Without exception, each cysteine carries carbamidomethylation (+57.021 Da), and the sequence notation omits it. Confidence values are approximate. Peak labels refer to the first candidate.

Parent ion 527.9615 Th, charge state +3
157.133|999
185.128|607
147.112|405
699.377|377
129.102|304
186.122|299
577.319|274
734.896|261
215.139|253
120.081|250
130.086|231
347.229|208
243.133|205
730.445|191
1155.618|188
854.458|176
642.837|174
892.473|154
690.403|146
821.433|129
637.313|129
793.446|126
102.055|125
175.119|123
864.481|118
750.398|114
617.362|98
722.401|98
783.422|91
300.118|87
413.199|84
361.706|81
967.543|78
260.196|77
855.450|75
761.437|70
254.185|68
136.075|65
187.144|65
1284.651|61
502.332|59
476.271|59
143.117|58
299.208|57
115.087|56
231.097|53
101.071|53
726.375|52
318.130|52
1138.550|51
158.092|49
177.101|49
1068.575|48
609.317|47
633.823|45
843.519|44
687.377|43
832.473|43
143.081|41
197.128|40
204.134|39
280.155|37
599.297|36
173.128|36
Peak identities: no ion series assigned
Suggested sequence: no confident match
Neutral mass: 1580.863 Da

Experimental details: For digestion, trypsin was used. Instrument used: Q Exactive HF. Fragmentation used: HCD.